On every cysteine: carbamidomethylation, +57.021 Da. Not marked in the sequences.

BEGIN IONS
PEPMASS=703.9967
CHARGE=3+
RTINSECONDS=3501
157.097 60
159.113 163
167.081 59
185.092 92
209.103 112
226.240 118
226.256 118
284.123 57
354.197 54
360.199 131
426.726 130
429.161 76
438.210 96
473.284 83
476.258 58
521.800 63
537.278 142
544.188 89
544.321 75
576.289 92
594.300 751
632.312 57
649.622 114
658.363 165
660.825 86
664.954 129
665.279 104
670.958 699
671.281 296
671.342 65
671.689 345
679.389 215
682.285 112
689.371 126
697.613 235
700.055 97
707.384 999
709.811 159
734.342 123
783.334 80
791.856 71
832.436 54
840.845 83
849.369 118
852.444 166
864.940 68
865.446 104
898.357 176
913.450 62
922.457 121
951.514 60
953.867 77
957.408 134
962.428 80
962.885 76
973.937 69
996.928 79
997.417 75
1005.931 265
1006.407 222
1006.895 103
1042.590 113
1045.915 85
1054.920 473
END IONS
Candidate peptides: {"S(ph)VDGGGESADLPGKGETINVK": 0.60}
Precursor neutral mass: 2108.968 Da
Assigned peaks: 284.123 is b3-H3PO4; 521.800 is y10²⁺; 671.342 is precursor-H3PO4³⁺; 864.940 is y18²⁺; 865.446 is y18²⁺ isotope; 913.450 is y19-H2O²⁺; 922.457 is y19²⁺; 973.937 is b20-NH3²⁺; 1042.590 is y10

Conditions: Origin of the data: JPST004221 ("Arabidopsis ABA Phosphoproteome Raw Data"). The sample was taken from Arabidopsis thaliana. Recorded for this sample: strain: Col-0; genotype: wild type; material: shoot; treatment: abscisic acid (ABA); dose: 50 µM; time: 90 min; extract: phosphopeptide enrichment (HAMMOC). The digestion used trypsin. Spectra were acquired by HCD fragmentation; the instrument was Q Exactive.